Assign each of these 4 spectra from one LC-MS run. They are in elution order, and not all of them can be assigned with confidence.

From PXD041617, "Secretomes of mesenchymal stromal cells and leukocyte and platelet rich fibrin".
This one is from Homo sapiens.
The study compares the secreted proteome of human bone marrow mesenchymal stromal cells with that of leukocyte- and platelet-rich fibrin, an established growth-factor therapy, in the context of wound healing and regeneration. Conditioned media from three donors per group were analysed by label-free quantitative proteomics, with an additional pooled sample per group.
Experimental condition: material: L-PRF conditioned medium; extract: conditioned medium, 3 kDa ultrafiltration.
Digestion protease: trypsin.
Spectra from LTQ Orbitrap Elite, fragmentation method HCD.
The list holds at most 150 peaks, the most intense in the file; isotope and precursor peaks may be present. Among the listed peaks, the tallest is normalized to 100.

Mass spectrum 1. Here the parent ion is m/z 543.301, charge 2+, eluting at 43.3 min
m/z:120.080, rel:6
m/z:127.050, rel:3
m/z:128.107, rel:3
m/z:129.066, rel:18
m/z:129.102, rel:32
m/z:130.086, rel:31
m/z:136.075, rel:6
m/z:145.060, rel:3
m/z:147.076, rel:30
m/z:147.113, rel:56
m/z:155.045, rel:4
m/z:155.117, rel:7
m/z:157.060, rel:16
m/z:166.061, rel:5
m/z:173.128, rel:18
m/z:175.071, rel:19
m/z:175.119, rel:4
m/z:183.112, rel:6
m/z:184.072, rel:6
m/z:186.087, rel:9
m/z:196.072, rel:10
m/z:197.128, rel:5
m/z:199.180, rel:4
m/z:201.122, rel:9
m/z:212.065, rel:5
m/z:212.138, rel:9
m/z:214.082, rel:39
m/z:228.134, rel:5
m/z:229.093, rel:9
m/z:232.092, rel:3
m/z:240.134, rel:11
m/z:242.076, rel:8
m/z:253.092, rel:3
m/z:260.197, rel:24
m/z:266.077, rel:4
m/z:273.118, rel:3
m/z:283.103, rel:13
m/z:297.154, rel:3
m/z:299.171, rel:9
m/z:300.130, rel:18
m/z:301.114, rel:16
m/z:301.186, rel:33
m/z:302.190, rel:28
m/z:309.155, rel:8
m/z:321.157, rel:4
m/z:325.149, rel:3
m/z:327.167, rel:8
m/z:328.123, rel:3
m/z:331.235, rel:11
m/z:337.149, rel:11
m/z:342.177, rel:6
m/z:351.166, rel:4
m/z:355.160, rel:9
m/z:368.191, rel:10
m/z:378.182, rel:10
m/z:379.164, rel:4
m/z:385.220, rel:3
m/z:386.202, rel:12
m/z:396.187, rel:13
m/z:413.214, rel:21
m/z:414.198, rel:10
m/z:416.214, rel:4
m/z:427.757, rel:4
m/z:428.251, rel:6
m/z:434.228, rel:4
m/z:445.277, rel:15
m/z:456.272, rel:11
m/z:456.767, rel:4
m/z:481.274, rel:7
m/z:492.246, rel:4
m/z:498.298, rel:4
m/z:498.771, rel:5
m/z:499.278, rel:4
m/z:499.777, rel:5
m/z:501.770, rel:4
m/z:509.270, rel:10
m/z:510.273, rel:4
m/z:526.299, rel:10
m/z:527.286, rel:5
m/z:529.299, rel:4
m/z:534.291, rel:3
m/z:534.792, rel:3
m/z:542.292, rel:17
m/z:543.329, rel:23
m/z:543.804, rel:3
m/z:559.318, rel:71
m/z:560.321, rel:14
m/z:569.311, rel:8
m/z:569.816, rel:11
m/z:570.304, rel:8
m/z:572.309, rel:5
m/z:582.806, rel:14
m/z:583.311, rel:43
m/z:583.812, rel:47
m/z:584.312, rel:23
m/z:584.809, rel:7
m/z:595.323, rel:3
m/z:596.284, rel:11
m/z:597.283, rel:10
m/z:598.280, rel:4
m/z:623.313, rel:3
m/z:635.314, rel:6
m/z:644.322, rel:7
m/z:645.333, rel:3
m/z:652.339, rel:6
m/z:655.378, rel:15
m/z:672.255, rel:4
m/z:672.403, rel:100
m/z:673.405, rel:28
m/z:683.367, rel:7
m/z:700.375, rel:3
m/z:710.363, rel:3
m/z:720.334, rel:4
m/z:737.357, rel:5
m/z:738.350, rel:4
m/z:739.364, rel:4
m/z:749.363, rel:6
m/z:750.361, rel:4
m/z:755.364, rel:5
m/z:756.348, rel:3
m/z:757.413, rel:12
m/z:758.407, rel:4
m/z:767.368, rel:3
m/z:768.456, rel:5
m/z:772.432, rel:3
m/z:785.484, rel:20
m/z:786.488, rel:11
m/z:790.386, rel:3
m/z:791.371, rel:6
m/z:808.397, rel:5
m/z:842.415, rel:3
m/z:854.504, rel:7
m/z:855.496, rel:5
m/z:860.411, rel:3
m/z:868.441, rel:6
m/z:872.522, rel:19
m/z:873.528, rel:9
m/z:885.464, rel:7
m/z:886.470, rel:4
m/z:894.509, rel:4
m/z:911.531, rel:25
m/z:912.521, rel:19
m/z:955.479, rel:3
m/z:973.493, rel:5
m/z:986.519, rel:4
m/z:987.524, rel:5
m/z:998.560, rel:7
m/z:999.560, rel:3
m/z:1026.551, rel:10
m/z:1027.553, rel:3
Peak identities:
672.40,y6
559.32,y5
147.11,y1
214.08,b3-H2O
129.10,y1-H2O
130.09,y1-NH3
147.08,a2
673.41,y6 M+1
911.53,y9
260.20,y2
413.21,internal-LNNA
785.48,y7
175.07,b2
300.13,internal-NNA
157.06,b2-H2O
301.11,b4
445.28,y4
655.38,y6-NH3
560.32,y5 M+1
396.19,b5-H2O
283.10,b4-H2O
386.20,a5
331.24,y3
240.13,internal-GS[-18.0106]L
786.49,y7 M+1
456.27,y9 2+
414.20,b5
509.27,b6-H2O
186.09,internal-NA
299.17,internal-NAI
229.09,internal-NN
327.17,internal-SGS[-18.0106]L
998.56,y10
155.12,internal-S[-18.0106]L-CO
854.50,y8
428.25,y4-NH3
183.11,internal-S[-18.0106]L
342.18,internal-LNN
737.36,b8-H2O
527.29,b6
808.40,b9-H2O
768.46,y7-NH3
499.78,y10 2+
228.13,internal-LN
755.36,b8
738.35,b8-NH3
510.27,b6-H2O M+1
427.76,y8 2+
894.51,y9-NH3
145.06,internal-SG
999.56,y10 M+1
127.05,internal-GS[-18.0106]
534.79,parent-NH3 2+
623.31,b7-H2O
232.09,b3
273.12,a4
534.29,parent-H2O 2+
Suggested sequence: SSGS[-18.0106]LLNNAIK (confidence 0.70)
Observed mass: 1084.587 Da

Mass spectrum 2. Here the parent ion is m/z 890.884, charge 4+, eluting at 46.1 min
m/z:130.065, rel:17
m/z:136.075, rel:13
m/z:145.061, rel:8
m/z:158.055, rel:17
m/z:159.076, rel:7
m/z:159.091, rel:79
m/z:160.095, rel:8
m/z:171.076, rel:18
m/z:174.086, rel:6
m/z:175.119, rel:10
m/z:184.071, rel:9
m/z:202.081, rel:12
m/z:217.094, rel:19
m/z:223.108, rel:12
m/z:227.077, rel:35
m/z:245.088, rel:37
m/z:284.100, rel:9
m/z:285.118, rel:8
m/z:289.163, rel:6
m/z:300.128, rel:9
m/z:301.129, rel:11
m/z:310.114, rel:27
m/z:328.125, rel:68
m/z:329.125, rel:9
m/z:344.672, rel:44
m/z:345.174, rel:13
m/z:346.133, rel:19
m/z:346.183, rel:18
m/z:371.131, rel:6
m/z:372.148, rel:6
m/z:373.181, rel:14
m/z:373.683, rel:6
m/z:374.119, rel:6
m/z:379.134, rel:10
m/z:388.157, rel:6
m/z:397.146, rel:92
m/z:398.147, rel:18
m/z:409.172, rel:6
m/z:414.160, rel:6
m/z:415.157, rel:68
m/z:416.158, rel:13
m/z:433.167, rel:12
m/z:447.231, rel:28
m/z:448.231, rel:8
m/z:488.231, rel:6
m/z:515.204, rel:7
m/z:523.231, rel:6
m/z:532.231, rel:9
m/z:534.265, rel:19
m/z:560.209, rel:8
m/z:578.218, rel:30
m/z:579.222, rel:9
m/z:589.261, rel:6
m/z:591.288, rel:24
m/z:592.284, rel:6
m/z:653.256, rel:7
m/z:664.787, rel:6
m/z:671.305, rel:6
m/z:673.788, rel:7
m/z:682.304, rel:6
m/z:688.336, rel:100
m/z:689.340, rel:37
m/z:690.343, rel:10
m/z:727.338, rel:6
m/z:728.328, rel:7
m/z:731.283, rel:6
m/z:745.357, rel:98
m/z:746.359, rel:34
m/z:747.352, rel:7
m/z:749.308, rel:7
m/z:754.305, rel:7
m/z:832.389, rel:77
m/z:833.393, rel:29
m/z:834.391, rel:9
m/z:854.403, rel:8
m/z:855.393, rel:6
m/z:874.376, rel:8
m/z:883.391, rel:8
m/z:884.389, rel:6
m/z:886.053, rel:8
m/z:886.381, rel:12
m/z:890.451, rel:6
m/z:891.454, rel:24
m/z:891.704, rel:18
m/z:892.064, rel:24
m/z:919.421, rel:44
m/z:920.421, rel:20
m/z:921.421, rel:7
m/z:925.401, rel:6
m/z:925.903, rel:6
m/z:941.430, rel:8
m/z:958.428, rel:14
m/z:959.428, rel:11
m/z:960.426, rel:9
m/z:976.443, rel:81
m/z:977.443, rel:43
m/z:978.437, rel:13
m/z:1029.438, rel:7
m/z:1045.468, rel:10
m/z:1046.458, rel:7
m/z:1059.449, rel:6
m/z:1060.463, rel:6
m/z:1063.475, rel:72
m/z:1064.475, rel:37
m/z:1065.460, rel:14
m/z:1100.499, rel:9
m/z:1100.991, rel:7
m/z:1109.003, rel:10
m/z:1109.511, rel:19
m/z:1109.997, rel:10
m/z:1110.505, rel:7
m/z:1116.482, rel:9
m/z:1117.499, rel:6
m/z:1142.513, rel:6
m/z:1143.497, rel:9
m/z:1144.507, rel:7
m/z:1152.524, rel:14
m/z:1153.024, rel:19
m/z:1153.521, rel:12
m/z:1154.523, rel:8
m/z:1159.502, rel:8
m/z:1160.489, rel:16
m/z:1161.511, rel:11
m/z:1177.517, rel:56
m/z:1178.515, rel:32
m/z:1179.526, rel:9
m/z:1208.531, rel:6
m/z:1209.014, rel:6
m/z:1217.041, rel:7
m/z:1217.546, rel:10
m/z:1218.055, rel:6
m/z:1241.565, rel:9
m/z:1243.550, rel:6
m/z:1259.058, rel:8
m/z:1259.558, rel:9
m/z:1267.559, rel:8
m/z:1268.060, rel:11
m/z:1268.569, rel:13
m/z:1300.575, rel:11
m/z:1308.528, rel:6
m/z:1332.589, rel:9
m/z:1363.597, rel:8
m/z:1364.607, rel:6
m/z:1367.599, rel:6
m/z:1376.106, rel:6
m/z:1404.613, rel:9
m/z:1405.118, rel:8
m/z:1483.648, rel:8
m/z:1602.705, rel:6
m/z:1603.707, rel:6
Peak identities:
688.34,y7
745.36,y8
976.44,y11
159.09,imm W
832.39,y9
1063.48,y12
415.16,b5-H2O
328.13,b4-H2O
1177.52,y13
919.42,y10
344.67,y7 2+
977.44,y11 M+1
689.34,y7 M+1
1064.48,y12 M+1
245.09,b3
227.08,b3-H2O
746.36,y8 M+1
1178.52,y13 M+1
578.22,b6-H2O
833.39,y9 M+1
447.23,y4
591.29,y6
920.42,y10 M+1
217.09,a3
1109.51,y23 2+ M+1
1153.02,y24 2+ M+1
534.27,y5
346.13,b4
346.18,y3
158.06,b2
1160.49,y13-NH3
373.18,y8 2+
1152.52,y24 2+
958.43,y11-H2O
416.16,b5-H2O M+1
345.17,y7 2+ M+1
1268.57,y26 2+ M+2
136.08,imm Y
433.17,b5
1153.52,y24 2+ M+2
202.08,internal-NS
1268.06,y26 2+ M+1
301.13,internal-WN
959.43,y11-H2O M+1
1109.00,y23 2+
175.12,y1
1217.55,y25 2+ M+1
690.34,y7 M+2
1045.47,y12-H2O
960.43,y11-H2O M+2
834.39,y9 M+2
329.13,b4-H2O M+1
1100.50,y23-NH3 2+
1179.53,y13 M+2
184.07,internal-NS-H2O
579.22,b6-H2O M+1
1259.56,y26-NH3 2+ M+1
1363.60,y14
1159.50,y13-H2O
145.06,internal-GS
448.23,y4 M+1
160.10,imm W M+1
1267.56,y26 2+
1259.06,y26-NH3 2+
754.31,b8
1217.04,y25 2+
728.33,y8-NH3
159.08,internal-GT
1046.46,y12-NH3
921.42,y10 M+2
653.26,b7
673.79,y14-NH3 2+
589.26,y13 2+
409.17,internal-TSYG
925.40,y20 2+
373.68,y8 2+ M+1
1208.53,y25-NH3 2+
1218.06,y25 2+ M+2
925.90,y20 2+ M+1
523.23,y12-H2O 2+
682.30,y14 2+
289.16,y2
1364.61,y14 M+1
671.31,y7-NH3
174.09,internal-NS-CO
Suggested sequence: [+43.0058]-GGSTSYGTGSETESPRNPSSAGSWNSGSSGPGSTGNR (confidence 0.90)
Formula: C140H214N48O62
Backbone bonds with an ion: 25 of 36
Protein: Fibrinogen alpha chain (FGA, P02671)
Taxon: Homo sapiens
Observed mass: 3559.507 Da

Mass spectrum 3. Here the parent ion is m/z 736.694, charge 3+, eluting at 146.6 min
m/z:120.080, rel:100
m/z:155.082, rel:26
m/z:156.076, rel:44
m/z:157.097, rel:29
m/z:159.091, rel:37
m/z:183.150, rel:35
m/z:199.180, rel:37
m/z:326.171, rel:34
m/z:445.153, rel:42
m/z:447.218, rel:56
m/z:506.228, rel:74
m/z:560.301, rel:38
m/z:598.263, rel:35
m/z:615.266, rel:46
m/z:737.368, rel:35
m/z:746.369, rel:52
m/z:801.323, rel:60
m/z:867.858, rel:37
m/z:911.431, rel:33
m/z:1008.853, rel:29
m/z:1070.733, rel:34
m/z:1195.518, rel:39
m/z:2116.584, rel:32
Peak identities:
120.08,imm F
506.23,y9 2+
801.32,y7
746.37,b6
615.27,y5
156.08,y1
445.15,y3
1195.52,y11
199.18,a2
598.26,y11 2+
326.17,internal-PLD
155.08,internal-PG
Suggested sequence: LLQDEFPGIPSPLDAAVEC[+57.0215]H (confidence 0.90)
Formula: C98H150N24O32S
Backbone bonds with an ion: 7 of 19
Protein: Hemopexin (HPX, P02790)
Taxon: Homo sapiens
Observed mass: 2207.060 Da
Termini: one end was not made by the enzyme

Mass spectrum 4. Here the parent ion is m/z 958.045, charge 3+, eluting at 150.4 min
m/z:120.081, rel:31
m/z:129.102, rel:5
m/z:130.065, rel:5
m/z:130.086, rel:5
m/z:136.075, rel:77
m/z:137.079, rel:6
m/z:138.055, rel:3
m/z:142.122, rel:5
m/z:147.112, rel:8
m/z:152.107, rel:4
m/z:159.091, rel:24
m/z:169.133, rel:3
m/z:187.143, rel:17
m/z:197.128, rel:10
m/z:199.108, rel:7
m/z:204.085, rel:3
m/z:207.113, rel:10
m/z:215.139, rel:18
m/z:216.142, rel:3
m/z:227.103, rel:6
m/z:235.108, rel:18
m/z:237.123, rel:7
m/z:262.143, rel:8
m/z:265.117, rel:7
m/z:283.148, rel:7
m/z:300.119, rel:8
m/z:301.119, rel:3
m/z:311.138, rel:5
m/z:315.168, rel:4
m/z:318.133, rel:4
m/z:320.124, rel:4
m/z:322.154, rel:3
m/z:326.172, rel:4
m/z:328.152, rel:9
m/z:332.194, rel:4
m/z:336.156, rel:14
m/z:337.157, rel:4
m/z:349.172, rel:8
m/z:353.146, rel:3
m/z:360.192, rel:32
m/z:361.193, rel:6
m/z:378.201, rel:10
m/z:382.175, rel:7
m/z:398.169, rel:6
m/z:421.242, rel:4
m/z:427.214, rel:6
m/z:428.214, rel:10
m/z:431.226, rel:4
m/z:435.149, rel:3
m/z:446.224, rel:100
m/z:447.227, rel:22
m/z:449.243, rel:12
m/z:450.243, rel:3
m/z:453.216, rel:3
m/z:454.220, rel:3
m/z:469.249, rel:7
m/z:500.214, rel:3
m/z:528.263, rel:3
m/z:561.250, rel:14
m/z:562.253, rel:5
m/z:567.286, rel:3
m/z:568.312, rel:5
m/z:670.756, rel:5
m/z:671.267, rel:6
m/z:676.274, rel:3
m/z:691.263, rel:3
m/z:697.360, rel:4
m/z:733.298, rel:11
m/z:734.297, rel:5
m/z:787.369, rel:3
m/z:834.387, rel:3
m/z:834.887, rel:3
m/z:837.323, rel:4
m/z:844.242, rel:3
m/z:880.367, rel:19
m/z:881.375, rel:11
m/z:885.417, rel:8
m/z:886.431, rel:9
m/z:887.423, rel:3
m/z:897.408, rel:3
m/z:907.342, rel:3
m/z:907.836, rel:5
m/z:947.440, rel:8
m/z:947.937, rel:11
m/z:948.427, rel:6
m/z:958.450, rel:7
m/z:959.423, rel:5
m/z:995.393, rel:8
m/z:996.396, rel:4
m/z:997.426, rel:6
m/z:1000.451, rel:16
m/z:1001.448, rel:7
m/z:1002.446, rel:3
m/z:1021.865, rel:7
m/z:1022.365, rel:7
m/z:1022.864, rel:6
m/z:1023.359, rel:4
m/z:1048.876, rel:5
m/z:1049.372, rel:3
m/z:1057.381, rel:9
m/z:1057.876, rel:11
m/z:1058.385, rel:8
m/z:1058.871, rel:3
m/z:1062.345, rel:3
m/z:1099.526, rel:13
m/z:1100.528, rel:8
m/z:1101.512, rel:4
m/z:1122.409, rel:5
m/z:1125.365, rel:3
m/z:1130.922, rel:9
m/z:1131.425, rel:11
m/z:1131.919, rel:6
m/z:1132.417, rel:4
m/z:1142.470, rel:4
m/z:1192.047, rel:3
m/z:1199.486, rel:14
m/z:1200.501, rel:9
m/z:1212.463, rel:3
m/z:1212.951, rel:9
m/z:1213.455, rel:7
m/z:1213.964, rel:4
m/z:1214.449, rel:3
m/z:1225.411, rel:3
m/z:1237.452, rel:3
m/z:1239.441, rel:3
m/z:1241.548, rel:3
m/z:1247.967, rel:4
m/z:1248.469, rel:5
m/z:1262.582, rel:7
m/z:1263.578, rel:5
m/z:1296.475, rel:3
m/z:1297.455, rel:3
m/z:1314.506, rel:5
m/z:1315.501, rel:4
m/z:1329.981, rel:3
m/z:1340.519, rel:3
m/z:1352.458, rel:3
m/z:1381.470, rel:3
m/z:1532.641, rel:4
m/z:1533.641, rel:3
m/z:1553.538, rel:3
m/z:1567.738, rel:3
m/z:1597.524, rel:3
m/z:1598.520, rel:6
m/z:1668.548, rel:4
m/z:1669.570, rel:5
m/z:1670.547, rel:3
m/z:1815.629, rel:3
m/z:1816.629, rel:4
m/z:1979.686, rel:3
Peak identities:
446.22,y4
136.08,imm Y
360.19,b3-H2O
120.08,imm F
447.23,y4 M+1
880.37,y8
235.11,internal-YA
215.14,b2
187.14,a2
336.16,internal-TYA
561.25,y5
1199.49,y11
449.24,b4
1057.88,y21 2+ M+1
1131.43,y22 2+ M+1
881.38,y8 M+1
733.30,y7
428.21,y4-H2O
378.20,b3
207.11,internal-YA-CO
197.13,b2-H2O
1057.38,y21 2+
1130.92,y22 2+
1058.39,y21 2+ M+2
262.14,y2
349.17,y3
300.12,internal-DPS
995.39,y9
147.11,y1
382.18,internal-AYF
1021.87,y20 2+
1022.37,y20 2+ M+1
265.12,internal-TY
237.12,internal-TY-CO
1131.92,y22 2+ M+2
137.08,imm Y M+1
1022.86,y20 2+ M+2
361.19,b3-H2O M+1
398.17,internal-YAY
734.30,y7 M+1
129.10,y1-H2O
562.25,y5 M+1
1122.41,y22-NH3 2+
907.84,y17 2+ M+1
1048.88,y21-NH3 2+
1248.47,y24 2+ M+1
311.14,internal-YF
1314.51,y12
130.09,y1-NH3
996.40,y9 M+1
1668.55,y15-NH3
1132.42,y22 2+ M+3
431.23,b4-H2O
421.24,a4
320.12,internal-FDG
1142.47,y10
1315.50,y12 M+1
1023.36,y20 2+ M+3
1247.97,y24 2+
1532.64,y14
337.16,internal-TYA M+1
216.14,b2 M+1
887.42,b8
1533.64,y14 M+1
435.15,internal-DGFD
676.27,y6
450.24,b4 M+1
1212.46,y23 2+
907.34,y17 2+
1049.37,y21-NH3 2+ M+1
453.22,internal-AYFA
1340.52,b13
1239.44,y24-NH3 2+
Suggested sequence: LTYAYFAGGDAGDAFDGFDFGDDPSDK plus a calcium ion in place of two protons (+37.947 Da), site not determined (confidence 0.90)
Protein: Fibrinogen gamma chain (FGG, P02679)
Taxon: Homo sapiens
Observed mass: 2871.113 Da